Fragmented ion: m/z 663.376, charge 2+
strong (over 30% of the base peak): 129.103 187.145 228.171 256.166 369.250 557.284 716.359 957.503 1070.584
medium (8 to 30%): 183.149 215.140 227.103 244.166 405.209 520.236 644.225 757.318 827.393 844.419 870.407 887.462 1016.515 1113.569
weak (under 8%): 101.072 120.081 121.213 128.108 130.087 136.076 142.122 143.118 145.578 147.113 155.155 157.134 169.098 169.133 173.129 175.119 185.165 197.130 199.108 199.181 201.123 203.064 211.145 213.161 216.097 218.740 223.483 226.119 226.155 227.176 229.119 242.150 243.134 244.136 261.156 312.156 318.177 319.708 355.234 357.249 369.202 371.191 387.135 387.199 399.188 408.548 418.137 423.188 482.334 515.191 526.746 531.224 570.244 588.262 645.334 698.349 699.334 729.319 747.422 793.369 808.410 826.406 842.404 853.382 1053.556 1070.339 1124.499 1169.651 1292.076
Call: (cam)-VVIIQPVDSGNK
Est. probability: 0.85
Close rivals: -
Elemental formula: C58H100N16O19; Theoretical neutral mass: 1324.7351 Da; Share of listed intensity explained: 68%; Bonds covered: 10 of 11; Protein: 60S ribosomal protein L27 (BJF96_g5048, A0A2J8EWI2); Taxon: Verticillium dahliae; Measured neutral mass: 1324.737 Da; Order not fixed by the main ion series: P6-V7
Labelled peaks:
y1: 147.11
y2: 261.16
y3: 318.18
y4: 405.21
y5: 520.24
y7: 716.36
y8: 844.42
y9: 957.50
y10: 1070.58
y11: 1169.65
b2: 256.17
b3: 369.25
b4: 482.33
y1-NH3: 130.09
y4-H2O: 387.20
y7-H2O: 698.35
y7-NH3: 699.33
y8-H2O: 826.41
y8-NH3: 827.39
y10-NH3: 1053.56
a1: 129.10
a2: 228.17
internal-PV-CO: 169.13
internal-VI-CO: 185.17
internal-PV: 197.13
internal-II-CO: 199.18
internal-VI: 213.16
internal-QP: 226.12
internal-II: 227.18
internal-IQ: 242.15
internal-PVD: 312.16
internal-IIQ: 355.23
internal-PVDS: 399.19
imm. Q: 101.07

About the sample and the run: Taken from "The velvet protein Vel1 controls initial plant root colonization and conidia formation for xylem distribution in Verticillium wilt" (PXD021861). Sample organism: Verticillium dahliae JR2. Conditions of this sample: strain: JR2; material: mycelium; medium: potato dextrose medium; time: 72 h growth; extract: GFP-Trap affinity pull-down. Protease: trypsin. Mass spectrometer: Q Exactive HF. The software merged each recognised isotope cluster into one peak at charge 1.